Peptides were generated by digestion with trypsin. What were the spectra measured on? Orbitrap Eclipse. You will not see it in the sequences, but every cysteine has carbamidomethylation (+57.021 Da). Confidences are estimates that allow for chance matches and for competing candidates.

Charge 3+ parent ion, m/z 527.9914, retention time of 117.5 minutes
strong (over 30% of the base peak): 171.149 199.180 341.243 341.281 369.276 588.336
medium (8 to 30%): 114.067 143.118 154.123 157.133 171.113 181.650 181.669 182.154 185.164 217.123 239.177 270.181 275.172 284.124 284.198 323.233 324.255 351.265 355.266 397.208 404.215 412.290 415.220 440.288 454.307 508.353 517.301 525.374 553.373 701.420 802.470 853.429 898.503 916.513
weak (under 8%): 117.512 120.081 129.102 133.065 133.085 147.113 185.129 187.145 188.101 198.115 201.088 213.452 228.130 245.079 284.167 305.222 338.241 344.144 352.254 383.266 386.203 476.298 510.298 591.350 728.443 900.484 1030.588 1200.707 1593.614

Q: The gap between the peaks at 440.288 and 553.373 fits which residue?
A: The gap is 113.085, which matches leucine or isoleucine (L/I), residue mass 113.084.

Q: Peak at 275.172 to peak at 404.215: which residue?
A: Here the gap is 129.043, a match for glutamate (E) with its residue mass of 129.043.

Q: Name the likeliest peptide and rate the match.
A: LGLVGLINTLALEGAK
Estimated confidence: 0.99

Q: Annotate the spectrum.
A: 147.11 is y1; 275.17 is y3; 404.22 is y4; 517.30 is y5; 588.34 is y6; 701.42 is y7; 802.47 is y8; 916.51 is y9; 171.11 is b2; 284.20 is b3; 383.27 is b4; 440.29 is b5; 553.37 is b6; 129.10 is y1-H2O; 386.20 is y4-H2O; 898.50 is y9-H2O; 591.35 is y12-H2O++; 143.12 is a2; 412.29 is a5; 525.37 is a6; 270.18 is internal GLV